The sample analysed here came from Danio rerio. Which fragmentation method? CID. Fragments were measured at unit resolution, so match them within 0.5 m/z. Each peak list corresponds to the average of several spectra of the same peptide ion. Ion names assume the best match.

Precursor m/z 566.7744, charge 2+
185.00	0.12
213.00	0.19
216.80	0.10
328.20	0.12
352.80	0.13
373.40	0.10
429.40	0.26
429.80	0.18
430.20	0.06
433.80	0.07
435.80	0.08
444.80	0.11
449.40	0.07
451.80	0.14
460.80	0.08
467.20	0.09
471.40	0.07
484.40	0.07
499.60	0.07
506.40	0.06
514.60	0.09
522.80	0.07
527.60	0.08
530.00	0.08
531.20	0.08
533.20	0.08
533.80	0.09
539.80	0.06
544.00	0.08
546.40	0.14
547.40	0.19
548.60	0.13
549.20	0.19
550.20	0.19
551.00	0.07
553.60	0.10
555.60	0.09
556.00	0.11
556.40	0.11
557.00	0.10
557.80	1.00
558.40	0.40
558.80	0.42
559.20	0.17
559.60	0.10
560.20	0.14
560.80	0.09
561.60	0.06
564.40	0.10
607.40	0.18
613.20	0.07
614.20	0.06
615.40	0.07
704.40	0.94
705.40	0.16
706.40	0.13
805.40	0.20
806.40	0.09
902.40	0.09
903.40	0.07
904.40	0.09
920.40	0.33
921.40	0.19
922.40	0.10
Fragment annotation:
b2	213.00
b3	328.20
y6^2	352.80
b4	429.40
y3	449.40
y8^2	460.80
precursor-H2O^2	557.80
y5	607.40
b6	613.20
y6	704.40
y6 iso1	705.40
y7	805.40
y7 iso1	806.40
y8-H2O	902.40
y8	920.40
y8 iso1	921.40
Leading candidate: VLDTPSAC[Carbamidomethyl]NR [secure, 99%]
Calculated monoisotopic mass: 1131.5343 Da | Intensity explained: 43% | Stretches of unproven order: V1-L2, C8-R10